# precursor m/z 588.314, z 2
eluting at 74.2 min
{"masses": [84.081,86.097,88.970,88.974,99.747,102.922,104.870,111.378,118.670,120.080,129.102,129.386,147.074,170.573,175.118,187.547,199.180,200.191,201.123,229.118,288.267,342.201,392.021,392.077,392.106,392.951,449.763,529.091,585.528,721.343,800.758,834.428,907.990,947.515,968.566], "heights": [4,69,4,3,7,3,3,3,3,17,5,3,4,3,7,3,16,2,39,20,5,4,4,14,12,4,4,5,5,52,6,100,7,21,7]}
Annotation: 86.097: imm(L/I); 175.118: y(1); 201.123: a(2); 229.118: b(2); 342.201: b(3); 721.343: y(5); 834.428: y(6); 947.515: y(7)
Putative peptide: DLILSC[Carbamidomethyl]WIR
Confidence: probable, 95%
Modifications: carbamidomethylation on C6 | Calculated mass: 1174.6169 Da | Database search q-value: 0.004 | Order taken from the database: D1-L2, S5-I8

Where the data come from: Sample from Schistosoma mansoni. Conditions of this sample: material: esophageal fragment of adult worm; time: adult, 45 days after mouse infection. Enzyme: trypsin. Acquisition instrument: Q Exactive HF.